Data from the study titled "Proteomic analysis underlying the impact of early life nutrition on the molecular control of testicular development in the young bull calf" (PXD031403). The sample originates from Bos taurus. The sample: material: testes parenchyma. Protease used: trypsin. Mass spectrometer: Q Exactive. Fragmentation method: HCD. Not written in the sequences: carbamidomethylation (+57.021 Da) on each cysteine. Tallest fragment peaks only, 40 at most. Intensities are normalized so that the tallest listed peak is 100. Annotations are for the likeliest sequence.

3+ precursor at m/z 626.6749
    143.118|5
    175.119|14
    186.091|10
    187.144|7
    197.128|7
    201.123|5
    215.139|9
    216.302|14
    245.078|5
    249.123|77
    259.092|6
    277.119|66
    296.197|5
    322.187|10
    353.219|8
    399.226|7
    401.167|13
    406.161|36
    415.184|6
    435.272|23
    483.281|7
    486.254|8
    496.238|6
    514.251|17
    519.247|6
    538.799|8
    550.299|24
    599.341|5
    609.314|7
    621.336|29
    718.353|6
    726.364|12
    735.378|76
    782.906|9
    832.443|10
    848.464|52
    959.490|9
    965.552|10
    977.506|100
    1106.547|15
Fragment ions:
175.119	y1 +R
726.364	y12^2+
782.906	y13^2+ +I
832.443	y14^2+ +V
215.139	b2 +LT
1106.547	y9-17
197.128	b2-18
296.197	b3-18
187.144	a2
Top candidate: LTVIAEQIEHLQEQAR
Match probability: 90%
Mass error: +1.2 ppm
Matched intensity: 12%
Backbone bonds with an ion: 4 of 15
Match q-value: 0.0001
Source protein: Chromosome 3 C1orf50 homolog (C3H1orf50, F1MZT6)
Location: 87-102
Protein's organism: Bos taurus
Precursor neutral mass: 1877.003 Da
Order not fixed by the main ion series: L1-T2, A5-A15
Probable second peptide in the scan: FEELNADLFR/2 at m/z 627.31, with b2 277.119, y2 322.187, b3 406.161, y3 435.272, b4 519.247, y4 550.299, y5 621.336, y6 735.378, y7 848.464, y8 977.506